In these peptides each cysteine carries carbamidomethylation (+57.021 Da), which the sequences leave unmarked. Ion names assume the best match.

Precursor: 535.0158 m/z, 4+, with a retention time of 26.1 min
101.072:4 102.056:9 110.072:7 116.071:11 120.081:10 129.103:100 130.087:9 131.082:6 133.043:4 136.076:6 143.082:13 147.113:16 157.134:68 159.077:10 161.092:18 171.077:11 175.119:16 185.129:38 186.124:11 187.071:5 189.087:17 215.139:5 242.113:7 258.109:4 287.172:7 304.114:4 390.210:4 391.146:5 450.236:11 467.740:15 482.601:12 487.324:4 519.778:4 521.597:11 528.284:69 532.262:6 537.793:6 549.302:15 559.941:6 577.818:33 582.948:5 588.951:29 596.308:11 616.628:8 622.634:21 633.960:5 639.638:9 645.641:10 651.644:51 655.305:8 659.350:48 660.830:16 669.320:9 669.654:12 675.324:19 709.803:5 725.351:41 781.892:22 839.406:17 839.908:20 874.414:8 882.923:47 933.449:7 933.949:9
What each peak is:
- 175.12: y1
- 549.30: y5
- 467.74: y8++
- 532.26: y9++
- 596.31: y10++
- 660.83: y11++
- 725.35: y12++
- 781.89: y13++
- 521.60: y13+++
- 839.41: y14++
- 559.94: y14+++
- 882.92: y15++
- 588.95: y15+++
- 933.45: y16++
- 622.63: y16+++
- 651.64: y17+++
- 675.32: y18+++
- 185.13: b2
- 874.41: y15-NH3++
- 157.13: a2
- 131.08: internal AS-CO
- 159.08: internal AS
- 161.09: internal ST-CO
- 171.08: internal ST-H2O
- 189.09: internal ST
- 304.11: internal TSD
- 391.15: internal STSD
- 102.06: Imm-E
- 839.91: y14++ M+1
- 933.95: y16++ M+1
Best match: LASTSDIEEKENRDSSSLR [near certain]
Elemental formula: C85H145N27O37 | Monoisotopic mass: 2136.0295 Da | Protein: Protein phosphatase 1 regulatory subunit 12A (PPP1R12A, O14974) | Taxon: Homo sapiens | Measured neutral mass: 2136.034 Da

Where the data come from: The sample material stems from Homo sapiens. Sample conditions: strain: K562; material: cytoplasmic fraction; extract: total protein; method: nanoLC-MS/MS Q Exactive Plus, data-dependent. Digestion: trypsin. MS/MS fragmentation: HCD.